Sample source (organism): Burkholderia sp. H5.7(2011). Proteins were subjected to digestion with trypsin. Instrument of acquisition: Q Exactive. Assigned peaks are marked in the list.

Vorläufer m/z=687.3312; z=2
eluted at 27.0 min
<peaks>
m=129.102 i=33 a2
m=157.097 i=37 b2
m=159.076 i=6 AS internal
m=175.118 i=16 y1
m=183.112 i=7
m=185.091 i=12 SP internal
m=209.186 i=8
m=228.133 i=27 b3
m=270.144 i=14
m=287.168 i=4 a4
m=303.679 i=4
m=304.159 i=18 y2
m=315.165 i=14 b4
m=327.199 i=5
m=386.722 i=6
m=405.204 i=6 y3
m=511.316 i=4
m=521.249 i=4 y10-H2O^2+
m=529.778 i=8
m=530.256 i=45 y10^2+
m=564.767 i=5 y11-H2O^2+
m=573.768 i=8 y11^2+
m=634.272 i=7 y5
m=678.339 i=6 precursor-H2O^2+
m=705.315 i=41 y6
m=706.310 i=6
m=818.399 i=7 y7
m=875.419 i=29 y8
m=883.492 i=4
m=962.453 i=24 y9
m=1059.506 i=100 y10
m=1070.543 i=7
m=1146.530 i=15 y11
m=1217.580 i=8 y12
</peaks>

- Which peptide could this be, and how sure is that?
  * GVASPSGIANDTER	90%

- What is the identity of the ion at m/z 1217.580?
  The signal at m/z 1217.580 is annotated y12: the last 12 residues (ASPSGIANDTER), charge 1+.

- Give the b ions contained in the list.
  b2, b3 and b4.

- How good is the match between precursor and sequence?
  The theoretical m/z is 687.3364, which gives an error of -7.6 ppm.